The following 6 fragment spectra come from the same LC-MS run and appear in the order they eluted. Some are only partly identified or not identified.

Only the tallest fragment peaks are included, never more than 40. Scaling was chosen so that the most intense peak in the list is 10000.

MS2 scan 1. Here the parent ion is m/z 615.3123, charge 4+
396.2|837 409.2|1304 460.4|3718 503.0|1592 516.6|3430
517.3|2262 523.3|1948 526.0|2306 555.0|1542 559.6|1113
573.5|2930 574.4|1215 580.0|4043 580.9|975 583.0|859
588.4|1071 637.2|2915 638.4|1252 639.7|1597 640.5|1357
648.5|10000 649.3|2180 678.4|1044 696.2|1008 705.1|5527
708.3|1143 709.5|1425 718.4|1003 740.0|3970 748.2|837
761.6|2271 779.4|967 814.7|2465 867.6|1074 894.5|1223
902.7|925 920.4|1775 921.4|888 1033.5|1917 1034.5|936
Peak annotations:
* 409.2 = y3
* 523.3 = y4
* 526.0 = b8++
* 637.2 = y5
* 638.4 = y5 M+1
* 648.5 = y12++
* 705.1 = y13++
* 708.3 = y6
* 709.5 = b12-H2O++
* 718.4 = b12++
* 740.0 = y19+++
* 761.6 = y14++
* 779.4 = y7
* 894.5 = y8
* 920.4 = b7-NH3
* 921.4 = b7-NH3 M+1
* 1033.5 = b8-NH3
* 1034.5 = b8-NH3 M+1
Proposed peptides: {"QLFH[+57.0215]PEQLISGKEDAANNYAR": "55%", "QLFHPE[+57.0215]QLISGKEDAANNYAR": "15%"}

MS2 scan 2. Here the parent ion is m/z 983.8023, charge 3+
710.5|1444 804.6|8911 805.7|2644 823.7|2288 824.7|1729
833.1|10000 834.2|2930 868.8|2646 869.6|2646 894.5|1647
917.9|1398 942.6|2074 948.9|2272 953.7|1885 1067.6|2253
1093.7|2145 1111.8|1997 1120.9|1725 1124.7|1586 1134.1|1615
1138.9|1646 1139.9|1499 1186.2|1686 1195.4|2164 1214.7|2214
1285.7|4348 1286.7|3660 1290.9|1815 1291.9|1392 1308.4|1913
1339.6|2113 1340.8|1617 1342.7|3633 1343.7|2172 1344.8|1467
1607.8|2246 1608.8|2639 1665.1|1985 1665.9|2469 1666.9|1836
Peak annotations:
* 710.5 = y5
* 823.7 = y6
* 833.1 = y14++
* 868.8 = y15++
* 894.5 = y7
* 953.7 = b10
* 1067.6 = b12
* 1111.8 = b23-H2O++
* 1120.9 = b23++
* 1138.9 = y9
* 1139.9 = y9 M+1
* 1214.7 = b13
* 1285.7 = b14
* 1286.7 = b14 M+1
* 1339.6 = y11
* 1342.7 = y25++
* 1665.1 = y14
* 1665.9 = y14 M+1
Proposed peptides: {"AGHVTSVGDEGGFAPDLSNDEALE[+57.0215]FVMK": "25%", "AGHVTSVGDEGGFAPDLSNDEALEFVM[+57.0215]K": "10%"}

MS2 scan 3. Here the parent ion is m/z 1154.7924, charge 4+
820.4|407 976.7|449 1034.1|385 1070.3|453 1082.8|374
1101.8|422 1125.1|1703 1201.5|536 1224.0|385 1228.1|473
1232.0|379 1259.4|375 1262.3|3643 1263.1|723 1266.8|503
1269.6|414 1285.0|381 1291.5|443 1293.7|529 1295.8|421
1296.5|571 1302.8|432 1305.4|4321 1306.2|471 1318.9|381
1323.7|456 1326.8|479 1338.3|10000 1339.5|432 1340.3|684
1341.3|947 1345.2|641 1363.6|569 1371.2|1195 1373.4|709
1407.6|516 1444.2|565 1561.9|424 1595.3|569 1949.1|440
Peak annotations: none made
Proposed peptides: unidentified

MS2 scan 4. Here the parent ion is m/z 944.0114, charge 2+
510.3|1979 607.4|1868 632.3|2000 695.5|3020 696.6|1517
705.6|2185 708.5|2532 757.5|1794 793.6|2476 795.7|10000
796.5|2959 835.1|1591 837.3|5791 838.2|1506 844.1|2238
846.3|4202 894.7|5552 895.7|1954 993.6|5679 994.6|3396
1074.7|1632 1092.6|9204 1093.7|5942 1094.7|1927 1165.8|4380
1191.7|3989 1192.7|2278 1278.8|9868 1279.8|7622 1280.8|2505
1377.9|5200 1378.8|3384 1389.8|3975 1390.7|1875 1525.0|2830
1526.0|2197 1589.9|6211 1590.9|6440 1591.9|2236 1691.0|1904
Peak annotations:
* 510.3 = b5
* 607.4 = y5
* 708.5 = y6
* 795.7 = y14++
* 846.3 = y15++
* 894.7 = b9 or y16++
* 993.6 = y8
* 994.6 = y8 M+1
* 1074.7 = y9-H2O
* 1092.6 = y9
* 1093.7 = y9 M+1
* 1191.7 = y10
* 1192.7 = y10 M+1
* 1278.8 = y11
* 1279.8 = y11 M+1
* 1377.9 = y12
* 1378.8 = y12 M+1
* 1589.9 = y14
* 1590.9 = y14 M+1
* 1691.0 = y15
Proposed peptides: {"VPTPDVSVVD[+57.0215]LTFLAEK": "75%"}

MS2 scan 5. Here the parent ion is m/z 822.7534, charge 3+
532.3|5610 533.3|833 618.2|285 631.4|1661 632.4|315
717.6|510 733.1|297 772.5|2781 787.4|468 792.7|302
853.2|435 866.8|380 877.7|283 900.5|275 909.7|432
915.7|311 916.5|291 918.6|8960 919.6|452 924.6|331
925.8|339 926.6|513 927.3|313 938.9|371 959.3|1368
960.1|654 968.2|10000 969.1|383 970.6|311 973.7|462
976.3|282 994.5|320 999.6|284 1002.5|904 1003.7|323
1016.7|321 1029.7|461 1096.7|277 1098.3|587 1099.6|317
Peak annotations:
* 532.3 = y4
* 533.3 = y4 M+1
* 631.4 = y5
* 632.4 = y5 M+1
* 733.1 = y12++
* 918.6 = b16++
* 968.2 = b17++
* 1002.5 = b9
* 1003.7 = b9 M+1
Proposed peptides: {"FDGALNVD[+57.0215]ITEFQTNLVPYPR": "30%"}

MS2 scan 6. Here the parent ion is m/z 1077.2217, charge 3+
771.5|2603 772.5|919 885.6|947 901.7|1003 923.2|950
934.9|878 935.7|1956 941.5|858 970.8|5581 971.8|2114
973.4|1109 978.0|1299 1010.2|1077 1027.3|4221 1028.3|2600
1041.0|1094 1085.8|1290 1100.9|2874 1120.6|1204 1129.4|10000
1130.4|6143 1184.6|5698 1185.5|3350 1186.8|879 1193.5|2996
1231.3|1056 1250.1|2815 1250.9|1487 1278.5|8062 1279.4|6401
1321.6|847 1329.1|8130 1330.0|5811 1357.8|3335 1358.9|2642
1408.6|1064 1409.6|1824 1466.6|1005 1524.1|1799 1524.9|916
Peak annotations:
* 771.5 = y7
* 772.5 = y7 M+1
* 934.9 = y19++
* 941.5 = y9
* 970.8 = y20++
* 973.4 = b9
* 1027.3 = y21++
* 1085.8 = y11
* 1100.9 = y22++
* 1129.4 = y23++
* 1186.8 = y12
* 1193.5 = y24++
* 1250.1 = y25++ or b26-H2O++
* 1278.5 = y26++
* 1329.1 = y27++
* 1357.8 = y15
* 1358.9 = y15 M+1
* 1408.6 = y28++
Proposed peptides: {"LADNC[+57.0215]TGLQGFLAFH[+57.0215]AVGGGTGSGLGALLLER": "65%"}

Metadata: This sample is of Euglena gracilis origin. Experimental condition: strain: Z1; medium: Hutner's medium; material: flagellar fraction. The peptides come from proteins digested with trypsin. MS/MS on LTQ Orbitrap Velos, fragmentation by CID. Fragment m/z values are accurate only to about 0.5.